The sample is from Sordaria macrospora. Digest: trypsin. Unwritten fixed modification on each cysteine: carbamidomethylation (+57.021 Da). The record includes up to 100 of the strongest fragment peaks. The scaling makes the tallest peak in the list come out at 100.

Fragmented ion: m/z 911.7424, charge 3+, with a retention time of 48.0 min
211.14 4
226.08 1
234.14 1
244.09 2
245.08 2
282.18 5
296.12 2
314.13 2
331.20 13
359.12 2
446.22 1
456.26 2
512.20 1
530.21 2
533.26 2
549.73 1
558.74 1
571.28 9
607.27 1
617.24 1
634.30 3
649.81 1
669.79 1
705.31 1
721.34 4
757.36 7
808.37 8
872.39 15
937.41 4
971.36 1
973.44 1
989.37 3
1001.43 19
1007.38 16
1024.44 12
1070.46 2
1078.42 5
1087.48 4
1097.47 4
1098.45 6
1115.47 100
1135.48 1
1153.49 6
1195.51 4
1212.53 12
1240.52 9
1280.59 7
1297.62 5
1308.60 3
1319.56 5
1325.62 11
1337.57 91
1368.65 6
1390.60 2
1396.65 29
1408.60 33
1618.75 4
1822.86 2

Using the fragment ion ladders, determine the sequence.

The 3+ precursor ion, m/z 911.7424, has neutral mass 2732.205 Da.

y series (read from the C-terminus; start 19.018, water plus a proton):
y2 234.14: +215.12 = a gap consistent with K + S
y3 331.20: +97.06 = P
y4 446.22: +115.02 = D
y5 533.26: +87.04 = S
y6 634.30: +101.04 = T
y7 721.34: +87.04 = S
y8 808.37: +87.03 = S
y9 937.41: +129.04 = E
y10 1024.44: +87.03 = S
y11 1153.49: +129.05 = E
y12 1240.52: +87.03 = S
y13 1337.57: +97.05 = P
y14 1408.60: +71.03 = A
y16 1618.75: +210.15 = a gap consistent with L/I + P
From the final y ion to the full peptide (MH+): 1114.46 = a gap of unknown composition

b series (read from the N-terminus; start 1.007, a proton):
b ion 456.26: +455.25 = a gap of unknown composition
b ion 571.28: +115.02 = D
b ion 757.36: +186.08 = W
b ion 872.39: +115.03 = D
b ion 1001.43: +129.04 = E
b ion 1115.47: +114.04 = N
b ion 1212.53: +97.06 = P
b ion 1325.62: +113.09 = L/I
b ion 1396.65: +71.03 = A

Combined: (455.25 Da)DWDENPLAPSESESSTSDP(215.12 Da). These steps give only the mass of each gap. Leu and Ile weigh the same, so both are written L.

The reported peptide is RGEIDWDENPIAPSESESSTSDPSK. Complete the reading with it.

455.25 = RGEI (calculated 455.249)
215.12 = SK (calculated 215.127)
Total: 2732.205 Da calculated, 2732.205 Da from the precursor.

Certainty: confident, 99%
Ion assignments: internal-PI at 211.14; internal-EN-H2O at 226.08; y2 at 234.14; internal-EN at 244.09; internal-DE at 245.08; internal-PIA at 282.18; internal-PSE-H2O at 296.12; internal-PSE at 314.13; y3 at 331.20; internal-DEN at 359.12; y4 at 446.22; b4 at 456.26; internal-PSESE at 530.21; y5 at 533.26; b9-NH3++ at 549.73; b5 at 571.28; internal-PSESES at 617.24; y6 at 634.30; y7 at 721.34; b6 at 757.36; y8 at 808.37; b7 at 872.39; y9 at 937.41; a8 at 973.44; b8 at 1001.43; y10 at 1024.44; a9 at 1087.48; b9-H2O at 1097.47; b9-NH3 at 1098.45; b9 at 1115.47; y11-H2O at 1135.48; y11 at 1153.49; b10-NH3 at 1195.51; b10 at 1212.53; y12 at 1240.52; a11 at 1297.62; b11-NH3 at 1308.60; y13-H2O at 1319.56; b11 at 1325.62; y13 at 1337.57; a12 at 1368.65; y14-H2O at 1390.60; b12 at 1396.65; y14 at 1408.60; y16 at 1618.75